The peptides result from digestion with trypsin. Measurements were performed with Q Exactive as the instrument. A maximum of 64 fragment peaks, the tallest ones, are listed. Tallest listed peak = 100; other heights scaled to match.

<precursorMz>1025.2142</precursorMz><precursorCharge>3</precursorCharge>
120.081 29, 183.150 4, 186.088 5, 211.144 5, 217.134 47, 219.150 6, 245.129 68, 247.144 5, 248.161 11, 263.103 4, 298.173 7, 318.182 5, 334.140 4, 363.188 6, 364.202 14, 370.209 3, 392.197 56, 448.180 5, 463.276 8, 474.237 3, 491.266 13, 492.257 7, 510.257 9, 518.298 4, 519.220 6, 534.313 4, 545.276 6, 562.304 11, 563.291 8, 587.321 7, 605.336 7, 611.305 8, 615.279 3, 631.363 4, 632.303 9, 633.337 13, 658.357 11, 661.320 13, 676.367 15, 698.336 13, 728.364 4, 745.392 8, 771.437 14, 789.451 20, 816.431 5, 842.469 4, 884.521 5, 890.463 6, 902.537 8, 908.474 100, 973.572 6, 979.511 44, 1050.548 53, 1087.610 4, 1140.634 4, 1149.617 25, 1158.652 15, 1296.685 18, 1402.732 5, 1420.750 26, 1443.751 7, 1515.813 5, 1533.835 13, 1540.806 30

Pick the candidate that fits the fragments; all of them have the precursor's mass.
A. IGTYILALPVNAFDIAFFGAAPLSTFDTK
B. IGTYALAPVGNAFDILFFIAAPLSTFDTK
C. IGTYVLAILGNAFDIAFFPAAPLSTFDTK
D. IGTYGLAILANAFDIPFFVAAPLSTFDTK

D: IGTYGLAILANAFDIPFFVAAPLSTFDTK.

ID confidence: very strong
Peak assignments:
m/z 248.161: y2
m/z 363.188: y3
m/z 510.257: y4
m/z 611.305: y5
m/z 698.336: y6
m/z 908.474: y8
m/z 979.511: y9
m/z 1050.548: y10
m/z 1149.617: y11
m/z 1296.685: y12
m/z 1443.751: y13
m/z 1540.806: y14
m/z 605.336: b6
m/z 676.367: b7
m/z 789.451: b8
m/z 902.537: b9
m/z 973.572: b10
m/z 1087.610: b11
m/z 1158.652: b12
m/z 1420.750: b14
m/z 1533.835: b15
m/z 890.463: y8-H2O
m/z 474.237: b5-H2O
m/z 587.321: b6-H2O
m/z 658.357: b7-H2O
m/z 771.437: b8-H2O
m/z 884.521: b9-H2O
m/z 1140.634: b12-H2O
m/z 1402.732: b14-H2O
m/z 1515.813: b15-H2O
m/z 183.150: int. IP-CO
m/z 186.088: int. AN
m/z 211.144: int. IP
m/z 217.134: int. PF-CO
m/z 219.150: int. FV-CO
m/z 245.129: int. PF
m/z 247.144: int. FV
m/z 263.103: int. FD
m/z 318.182: int. FVA
m/z 334.140: int. AFD
m/z 370.209: int. LANA
m/z 392.197: int. PFF
m/z 491.266: int. PFFV
m/z 562.304: int. PFFVA
m/z 633.337: int. PFFVAA
m/z 661.320: int. PLSTFD
m/z 120.081: imm(F)